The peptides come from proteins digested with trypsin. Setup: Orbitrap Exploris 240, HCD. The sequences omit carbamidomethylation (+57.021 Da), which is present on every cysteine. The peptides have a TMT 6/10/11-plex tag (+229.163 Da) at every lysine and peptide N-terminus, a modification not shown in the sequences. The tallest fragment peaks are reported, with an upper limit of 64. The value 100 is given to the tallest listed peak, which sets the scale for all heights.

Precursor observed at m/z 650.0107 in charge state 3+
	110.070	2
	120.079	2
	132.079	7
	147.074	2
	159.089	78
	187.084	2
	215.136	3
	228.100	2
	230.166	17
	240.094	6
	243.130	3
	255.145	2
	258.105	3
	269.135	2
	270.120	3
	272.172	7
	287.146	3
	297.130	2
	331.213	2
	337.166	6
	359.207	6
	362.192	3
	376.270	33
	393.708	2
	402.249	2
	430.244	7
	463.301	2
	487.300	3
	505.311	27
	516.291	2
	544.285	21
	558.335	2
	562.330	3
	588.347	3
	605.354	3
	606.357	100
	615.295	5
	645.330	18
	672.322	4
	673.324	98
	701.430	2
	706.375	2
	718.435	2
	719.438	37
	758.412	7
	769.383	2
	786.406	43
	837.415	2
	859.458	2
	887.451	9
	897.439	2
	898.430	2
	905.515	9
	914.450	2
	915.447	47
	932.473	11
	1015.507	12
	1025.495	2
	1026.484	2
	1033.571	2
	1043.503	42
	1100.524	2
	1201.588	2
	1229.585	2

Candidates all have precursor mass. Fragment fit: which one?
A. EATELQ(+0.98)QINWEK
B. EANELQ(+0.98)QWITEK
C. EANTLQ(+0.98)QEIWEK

The answer is B. The number of matched b and y ions is 4 for A, 14 for B and 9 for C.

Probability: 0.99
Assigned peaks: {"Imm-W": 159.089, "internal IT": 215.136, "cleaved tag": 230.166, "internal EL": 243.130, "internal Q(+0.98)Q": 258.105, "a1": 331.213, "b1": 359.207, "y1": 376.270, "a2": 402.249, "b2": 430.244, "y2-H2O": 487.300, "y2": 505.311, "a3": 516.291, "b3": 544.285, "y3-H2O": 588.347, "y3": 606.357, "a4": 645.330, "b4": 673.324, "y4-H2O": 701.430, "y4": 719.438, "a5": 758.412, "b5-NH3": 769.383, "b5": 786.406, "a6": 887.451, "b6-H2O": 897.439, "y5": 905.515, "b6": 915.447, "a7": 1015.507, "b7-H2O": 1025.495, "b7-NH3": 1026.484, "y6": 1033.571, "b7": 1043.503, "a8": 1201.588, "b8": 1229.585}